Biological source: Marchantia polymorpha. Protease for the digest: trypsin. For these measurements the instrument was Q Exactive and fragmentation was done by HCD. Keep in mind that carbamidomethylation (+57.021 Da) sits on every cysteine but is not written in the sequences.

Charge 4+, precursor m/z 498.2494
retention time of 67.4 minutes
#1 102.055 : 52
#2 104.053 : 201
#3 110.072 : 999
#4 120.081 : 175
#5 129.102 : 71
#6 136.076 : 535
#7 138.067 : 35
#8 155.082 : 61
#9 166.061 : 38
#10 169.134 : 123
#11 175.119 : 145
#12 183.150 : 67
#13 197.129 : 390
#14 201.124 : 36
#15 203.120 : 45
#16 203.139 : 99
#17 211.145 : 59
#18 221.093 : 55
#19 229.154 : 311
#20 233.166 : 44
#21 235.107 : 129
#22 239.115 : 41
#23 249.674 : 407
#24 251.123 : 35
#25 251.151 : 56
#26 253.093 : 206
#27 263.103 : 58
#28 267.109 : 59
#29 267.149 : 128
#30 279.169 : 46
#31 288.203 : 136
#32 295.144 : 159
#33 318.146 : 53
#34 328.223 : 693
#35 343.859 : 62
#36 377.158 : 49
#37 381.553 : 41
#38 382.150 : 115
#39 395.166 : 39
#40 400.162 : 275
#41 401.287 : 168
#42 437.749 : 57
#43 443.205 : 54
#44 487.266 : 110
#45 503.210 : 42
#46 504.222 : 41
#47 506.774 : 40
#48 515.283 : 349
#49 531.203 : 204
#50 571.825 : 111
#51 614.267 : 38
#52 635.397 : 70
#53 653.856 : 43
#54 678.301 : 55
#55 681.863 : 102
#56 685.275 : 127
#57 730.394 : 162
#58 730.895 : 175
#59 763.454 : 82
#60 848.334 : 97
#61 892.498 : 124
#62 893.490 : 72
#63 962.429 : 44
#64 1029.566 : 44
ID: HDFMPGYLHEQHPLLR
Confidence: 0.99
Competing matches: none found
Formula: C91H132N26O23S | Calculated mass: 1988.9679 Da | Precursor error: +0.3 ppm | Share of listed intensity explained: 71% | Source protein: Chloride channel protein (Mp_3g25240, A0AAF6B4L8) | Protein positions: 777-792 | Order not fixed by the main ion series: H1-D2
Matched peaks:
175.12 → y1
288.20 → y2
401.29 → y3
249.67 → y4++
635.40 → y5
763.45 → y6
892.50 → y7
1029.57 → y8
515.28 → y8++
343.86 → y8+++
571.83 → y9++
381.55 → y9+++
681.86 → y11++
730.39 → y12++
487.27 → y12+++
253.09 → b2
400.16 → b3
531.20 → b4
685.28 → b6
848.33 → b7
614.27 → b10++
678.30 → b11++
437.75 → y7-H2O++
506.77 → y8-NH3++
382.15 → b3-H2O
503.21 → a4
155.08 → int(PG)
183.15 → int(PL-CO)
211.15 → int(PL)
221.09 → int(GY)
235.11 → int(DF-CO)
239.12 → int(HE-CO)
251.15 → int(LH)
263.10 → int(DF)
267.11 → int(HE)
318.15 → int(PGY)
377.16 → int(HEQ-H2O)
395.17 → int(HEQ)
102.06 → immonium E
104.05 → immonium M
110.07 → immonium H
120.08 → immonium F
136.08 → immonium Y
730.90 → y12++ M+1